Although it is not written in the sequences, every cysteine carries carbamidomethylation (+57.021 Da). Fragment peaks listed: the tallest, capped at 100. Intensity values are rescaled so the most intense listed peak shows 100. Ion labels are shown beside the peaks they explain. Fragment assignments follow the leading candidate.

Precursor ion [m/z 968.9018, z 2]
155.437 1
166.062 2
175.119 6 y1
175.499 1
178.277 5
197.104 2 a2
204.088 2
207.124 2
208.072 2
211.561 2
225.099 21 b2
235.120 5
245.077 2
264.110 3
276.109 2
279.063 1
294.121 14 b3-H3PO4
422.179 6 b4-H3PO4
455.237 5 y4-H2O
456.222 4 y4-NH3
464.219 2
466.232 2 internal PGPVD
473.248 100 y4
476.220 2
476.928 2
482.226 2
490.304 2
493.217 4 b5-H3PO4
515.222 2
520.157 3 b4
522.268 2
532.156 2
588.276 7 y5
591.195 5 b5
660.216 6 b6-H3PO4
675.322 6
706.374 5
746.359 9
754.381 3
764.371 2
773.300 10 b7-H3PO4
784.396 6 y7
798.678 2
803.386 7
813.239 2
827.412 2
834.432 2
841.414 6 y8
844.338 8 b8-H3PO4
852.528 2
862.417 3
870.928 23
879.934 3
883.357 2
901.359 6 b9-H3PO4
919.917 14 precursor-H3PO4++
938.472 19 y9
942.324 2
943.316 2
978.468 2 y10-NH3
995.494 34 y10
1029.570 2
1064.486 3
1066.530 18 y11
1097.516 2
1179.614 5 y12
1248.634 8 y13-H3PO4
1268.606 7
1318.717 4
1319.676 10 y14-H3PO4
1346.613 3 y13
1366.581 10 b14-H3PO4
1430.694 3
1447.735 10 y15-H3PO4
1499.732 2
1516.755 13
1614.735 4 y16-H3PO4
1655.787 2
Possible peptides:
  SHS(ph)QAS(ph)LAGPGPVDPSNR | high, 99%
Modifications: phosphorylation on S3 and phosphorylation on S6
Calculated mass: 1935.7877 Da
Matched intensity: 69%

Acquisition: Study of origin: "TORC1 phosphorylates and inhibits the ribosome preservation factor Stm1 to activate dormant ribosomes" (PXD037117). The study covers Saccharomyces cerevisiae and Homo sapiens. The study asks how TORC1 controls dormant ribosomes held by the preservation factor Stm1 under rapamycin or nitrogen starvation, and whether TORC1 phosphorylates Stm1 on re-feeding; the mammalian ortholog SERBP1 is also studied. Conditions of this sample: extract: phosphopeptides (Fe(III)-IMAC enrichment). Measured on Orbitrap Fusion Lumos.